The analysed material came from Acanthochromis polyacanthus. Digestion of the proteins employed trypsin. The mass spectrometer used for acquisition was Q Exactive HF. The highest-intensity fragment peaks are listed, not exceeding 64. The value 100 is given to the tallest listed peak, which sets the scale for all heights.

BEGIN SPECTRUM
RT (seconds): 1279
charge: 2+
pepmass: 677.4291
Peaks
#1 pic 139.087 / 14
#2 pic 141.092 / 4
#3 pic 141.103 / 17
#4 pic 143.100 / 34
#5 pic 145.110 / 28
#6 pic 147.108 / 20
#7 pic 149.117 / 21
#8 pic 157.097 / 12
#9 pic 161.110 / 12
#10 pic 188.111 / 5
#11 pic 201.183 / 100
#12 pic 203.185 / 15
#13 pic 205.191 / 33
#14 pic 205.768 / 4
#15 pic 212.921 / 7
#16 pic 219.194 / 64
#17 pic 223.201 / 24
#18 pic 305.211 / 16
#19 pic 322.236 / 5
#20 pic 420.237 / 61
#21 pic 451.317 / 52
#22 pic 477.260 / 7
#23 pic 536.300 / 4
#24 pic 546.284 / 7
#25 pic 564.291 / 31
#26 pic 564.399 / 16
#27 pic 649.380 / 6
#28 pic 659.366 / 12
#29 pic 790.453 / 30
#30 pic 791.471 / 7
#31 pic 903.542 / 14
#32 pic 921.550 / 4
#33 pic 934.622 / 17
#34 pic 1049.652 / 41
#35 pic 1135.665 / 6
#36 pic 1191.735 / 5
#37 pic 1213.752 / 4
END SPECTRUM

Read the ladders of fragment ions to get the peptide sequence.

The precursor m/z of 677.4291 at charge 2+ translates to a neutral mass of 1352.844 Da.

y ions in order from the C-terminus, measured from water plus a proton (19.018):
y1 451.317: +432.299 = K(+304.21)
y2 564.399: +113.082 = L/I
y(n) 934.622: +370.223 = a gap that this step does not resolve
MH+ exceeds the last y ion by 419.23, corresponding to D with the terminal +304.21

b series, N-terminal end first, starting from the mass of a proton (1.007):
b1 420.237: +419.230 = D with the terminal +304.21
b2 477.260: +57.023 = G
b3 564.291: +87.031 = S
b5 790.453: +226.162 = tentatively L/I + L/I
b6 903.542: +113.089 = L/I
The last b ion falls 432.30 short of MH+ minus water, which corresponds to K(+304.21)

Combined: [+304.2054]-DGS(226.162 Da)LK[+304.2054]. These steps give only the mass of each gap. Any L could be I.

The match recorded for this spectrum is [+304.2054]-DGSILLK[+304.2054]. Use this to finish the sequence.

- IL: calculated 226.168, observed 226.162
Peptide mass: 1352.849 Da (calculated).

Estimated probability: 0.95
Peak annotations:
intact tag 305.211
b1+ 420.237
y1+ 451.317
b2+ 477.260
a3+ 536.300
b3-H2O+ 546.284
b3+ 564.291
y2+ 564.399
b4-H2O+ 659.366
b5+ 790.453
b6+ 903.542
y6+ 934.622